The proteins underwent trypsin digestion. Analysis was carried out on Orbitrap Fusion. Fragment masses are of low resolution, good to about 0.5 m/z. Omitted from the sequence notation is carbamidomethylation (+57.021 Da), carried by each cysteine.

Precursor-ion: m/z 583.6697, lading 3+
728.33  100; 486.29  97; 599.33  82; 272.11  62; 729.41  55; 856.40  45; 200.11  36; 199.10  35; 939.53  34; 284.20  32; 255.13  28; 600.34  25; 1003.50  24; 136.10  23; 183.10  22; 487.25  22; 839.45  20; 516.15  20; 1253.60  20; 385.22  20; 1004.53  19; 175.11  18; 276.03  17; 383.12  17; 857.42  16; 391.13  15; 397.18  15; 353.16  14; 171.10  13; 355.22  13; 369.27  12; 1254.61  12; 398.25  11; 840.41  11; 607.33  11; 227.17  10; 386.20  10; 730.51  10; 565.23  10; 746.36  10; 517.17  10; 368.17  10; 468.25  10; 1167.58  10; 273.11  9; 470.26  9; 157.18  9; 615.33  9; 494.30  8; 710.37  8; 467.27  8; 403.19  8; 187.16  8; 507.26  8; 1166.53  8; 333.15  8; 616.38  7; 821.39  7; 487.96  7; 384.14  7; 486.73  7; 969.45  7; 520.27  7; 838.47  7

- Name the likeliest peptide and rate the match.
  ILGLVSYFQELTIPR (prob. 0.99)

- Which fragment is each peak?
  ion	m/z
y6	728.33
y4	486.29
y5	599.33
y2	272.11
y6 13C	729.41
y7	856.40
a2	199.10
b3	284.20
y2-NH3	255.13
y5 13C	600.34
y8	1003.50
Y immonium	136.10
y7-NH3	839.45
y10	1253.60
y3	385.22
y8 13C	1004.53
y1	175.11
y7 13C	857.42
b4	397.18
a4	369.27
y10 13C	1254.61
y7-NH3 13C	840.41
b2	227.17
b6-H2O	565.23
b7	746.36
y3-NH3	368.17
y4-H2O	468.25
y6-H2O	710.37
y9	1166.53
y7-H2O	838.47

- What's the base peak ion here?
  The ion observed at m/z 728.33 is y6. It represents the last 6 residues (ELTIPR), charge 1+.

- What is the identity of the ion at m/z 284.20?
  Peak m/z 284.20 -> b3: the first 3 residues (ILG), charge 1+.